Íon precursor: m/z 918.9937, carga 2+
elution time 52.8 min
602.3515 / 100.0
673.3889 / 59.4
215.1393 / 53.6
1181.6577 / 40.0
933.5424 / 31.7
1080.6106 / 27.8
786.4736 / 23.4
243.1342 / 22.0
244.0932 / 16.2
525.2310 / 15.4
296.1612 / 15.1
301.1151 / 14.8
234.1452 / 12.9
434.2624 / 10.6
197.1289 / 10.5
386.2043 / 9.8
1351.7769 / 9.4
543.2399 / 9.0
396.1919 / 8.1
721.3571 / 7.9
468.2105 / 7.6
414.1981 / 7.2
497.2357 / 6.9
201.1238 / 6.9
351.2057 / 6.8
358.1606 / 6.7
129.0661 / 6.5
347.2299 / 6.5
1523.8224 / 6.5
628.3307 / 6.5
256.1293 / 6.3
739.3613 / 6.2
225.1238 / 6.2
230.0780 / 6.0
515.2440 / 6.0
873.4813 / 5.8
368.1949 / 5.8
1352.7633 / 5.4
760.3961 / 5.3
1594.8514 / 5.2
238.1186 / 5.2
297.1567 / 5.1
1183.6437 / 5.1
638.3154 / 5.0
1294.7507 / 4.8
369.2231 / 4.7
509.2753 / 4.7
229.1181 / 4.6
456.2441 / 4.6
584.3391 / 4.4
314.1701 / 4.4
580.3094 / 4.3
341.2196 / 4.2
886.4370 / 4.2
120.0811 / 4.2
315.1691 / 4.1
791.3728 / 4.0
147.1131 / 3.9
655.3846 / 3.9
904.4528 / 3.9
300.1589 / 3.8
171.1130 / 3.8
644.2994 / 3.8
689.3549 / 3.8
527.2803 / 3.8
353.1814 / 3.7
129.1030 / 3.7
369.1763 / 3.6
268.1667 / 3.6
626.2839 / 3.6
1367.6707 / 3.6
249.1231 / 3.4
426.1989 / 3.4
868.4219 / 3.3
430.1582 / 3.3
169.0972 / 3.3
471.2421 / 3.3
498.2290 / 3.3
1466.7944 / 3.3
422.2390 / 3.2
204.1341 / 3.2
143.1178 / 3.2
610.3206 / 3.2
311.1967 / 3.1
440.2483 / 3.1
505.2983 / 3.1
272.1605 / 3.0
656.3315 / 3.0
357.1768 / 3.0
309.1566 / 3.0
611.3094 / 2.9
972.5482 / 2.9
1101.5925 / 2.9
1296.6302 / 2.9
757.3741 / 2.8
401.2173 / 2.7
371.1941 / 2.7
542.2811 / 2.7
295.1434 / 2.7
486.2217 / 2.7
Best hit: EIAGDGLTFFIAPASISK
Confidence: confident
Elemental formula: C85H133N19O26 | Theoretical neutral mass: 1835.9669 Da | Explained intensity: 76% | Backbone bonds with an ion: 16 of 17 | Measured neutral mass: 1835.973 Da | Order not shown by the fragments: E1-I2
Explained peaks: 120.08: Imm-F, 129.07: internal AG, 129.10: y(1)-18, 143.12: internal GL-28, 147.11: y(1), 169.10: internal AP, 171.11: internal GL, 201.12: internal SI, 215.14: a(2), 225.12: b(2)-18, 230.08: internal GDG, 234.15: y(2), 238.12: internal PAS-18, 243.13: b(2), 244.09: internal AGD, 249.12: internal TF, 256.13: internal PAS, 272.16: internal GLT, 295.14: internal FF, 296.16: b(3)-18, 301.12: internal AGDG, 314.17: b(3), 347.23: y(3), 353.18: b(4)-18, 357.18: internal IAGD, 371.19: b(4), 396.19: internal TFF, 434.26: y(4), 456.24: internal PASIS, 468.21: b(5)-18, 486.22: b(5), 505.30: y(5), 509.28: internal LTFF, 515.24: a(6), 525.23: b(6)-18, 543.24: b(6), 584.34: y(6)-18, 602.35: y(6), 628.33: a(7), 638.32: b(7)-18, 655.38: y(7)-18, 656.33: b(7), 673.39: y(7), 739.36: b(8)-18, 757.37: b(8), 786.47: y(8), 886.44: b(9)-18, 933.54: y(9), 1080.61: y(10), 1181.66: y(11), 1294.75: y(12), 1351.78: y(13), 1466.79: y(14), 1523.82: y(15), 1594.85: y(16)
Probable second peptide in the scan: DIELALDAAHAAADAWGK (2+, m/z 919.46): 204.13: y(2), 229.12: b(2), 358.16: b(3), 542.28: b(5), 1296.63: y(13), 1367.67: y(14)

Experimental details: Proteins were digested with trypsin. For these measurements the instrument was Q Exactive.